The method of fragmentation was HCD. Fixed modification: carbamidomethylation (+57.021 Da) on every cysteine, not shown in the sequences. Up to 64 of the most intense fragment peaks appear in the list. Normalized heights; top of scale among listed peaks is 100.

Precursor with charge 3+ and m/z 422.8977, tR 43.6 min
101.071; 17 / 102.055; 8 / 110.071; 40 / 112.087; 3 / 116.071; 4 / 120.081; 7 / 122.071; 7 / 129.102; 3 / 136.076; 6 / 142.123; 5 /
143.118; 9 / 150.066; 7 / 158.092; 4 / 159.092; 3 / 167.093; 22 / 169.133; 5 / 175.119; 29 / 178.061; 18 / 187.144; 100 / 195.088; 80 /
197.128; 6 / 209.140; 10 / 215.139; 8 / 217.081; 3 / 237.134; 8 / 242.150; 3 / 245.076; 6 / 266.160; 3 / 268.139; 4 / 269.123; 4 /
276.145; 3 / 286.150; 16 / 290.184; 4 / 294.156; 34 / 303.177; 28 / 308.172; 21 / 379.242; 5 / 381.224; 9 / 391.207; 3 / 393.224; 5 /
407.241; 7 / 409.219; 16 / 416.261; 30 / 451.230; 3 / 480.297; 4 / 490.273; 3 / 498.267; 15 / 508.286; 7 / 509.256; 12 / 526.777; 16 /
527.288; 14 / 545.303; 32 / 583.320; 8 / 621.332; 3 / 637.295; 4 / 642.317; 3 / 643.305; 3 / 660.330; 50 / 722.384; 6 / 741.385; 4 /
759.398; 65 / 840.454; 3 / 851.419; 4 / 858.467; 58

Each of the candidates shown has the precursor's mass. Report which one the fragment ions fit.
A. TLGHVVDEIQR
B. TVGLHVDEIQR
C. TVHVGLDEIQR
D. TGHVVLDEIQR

TLGHVVDEIQR, labeled A. b and y ions matched: 15 for A, 10 for B, 8 for C and 8 for D.

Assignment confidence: very high
Identified fragments:
- immonium Q, 101.071
- immonium E, 102.055
- immonium H, 110.071
- immonium R-NH3, 112.087
- y1-NH3, 158.092
- int. GH-CO, 167.093
- y1, 175.119
- a2, 187.144
- int. GH, 195.088
- b2-H2O, 197.128
- int. HV-CO, 209.140
- b2, 215.139
- int. DE-CO, 217.081
- int. HV, 237.134
- int. IQ, 242.150
- int. DE, 245.076
- y2-NH3, 286.150
- int. GHV, 294.156
- y2, 303.177
- int. LGH, 308.172
- a4, 381.224
- b4-H2O, 391.207
- int. GHVV, 393.224
- int. LGHV, 407.241
- b4, 409.219
- y3, 416.261
- int. HVVD, 451.230
- b5-H2O, 490.273
- y8²⁺, 498.267
- b5, 508.286
- y9²⁺, 526.777
- y4-H2O, 527.288
- y4, 545.303
- y10²⁺, 583.320
- y5-H2O, 642.317
- y5-NH3, 643.305
- y5, 660.330
- b7, 722.384
- y6-H2O, 741.385
- y6, 759.398
- y7-H2O, 840.454
- b8, 851.419
- y7, 858.467